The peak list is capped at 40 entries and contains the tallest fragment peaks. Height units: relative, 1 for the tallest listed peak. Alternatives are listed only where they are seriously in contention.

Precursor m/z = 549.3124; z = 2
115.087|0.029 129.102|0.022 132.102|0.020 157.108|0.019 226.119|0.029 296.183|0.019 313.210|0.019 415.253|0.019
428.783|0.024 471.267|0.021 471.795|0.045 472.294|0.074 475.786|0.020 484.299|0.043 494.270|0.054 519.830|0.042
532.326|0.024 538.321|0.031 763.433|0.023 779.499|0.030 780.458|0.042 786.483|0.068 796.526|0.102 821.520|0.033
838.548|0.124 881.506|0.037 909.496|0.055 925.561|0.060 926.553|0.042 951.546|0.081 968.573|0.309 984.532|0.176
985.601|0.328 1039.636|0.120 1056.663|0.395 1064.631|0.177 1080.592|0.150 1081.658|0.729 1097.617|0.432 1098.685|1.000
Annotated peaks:
  132.10 y1
  471.27 y8++
  313.21 b2
  780.46 b6
  909.50 b7
  296.18 b2-NH3
  538.32 b4-NH3
  763.43 b6-NH3
  881.51 a7
  1097.62 p
Match: RRKNPQEGL (90%)
Molecular formula: C45H80N18O14
Error: +0.1 ppm
Matched intensity: 14%
Backbone bonds with an ion: 5 of 8
Protein: T-cell surface glycoprotein CD3 zeta chain (CD247, P20963)
Residues: 102-110
Organism: Homo sapiens
Observed mass: 1096.610 Da
Residues the ladder does not order: K3-Q6

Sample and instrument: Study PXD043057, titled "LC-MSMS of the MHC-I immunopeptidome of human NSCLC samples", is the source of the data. The material is from Homo sapiens. Experimental condition: material: lung tumor tissue; clinical group: non-small cell lung carcinoma; extract: MHC class I immunoprecipitation (W6/32), eluted peptides. The workflow contained no protease digestion step. The instrument was orbitrap.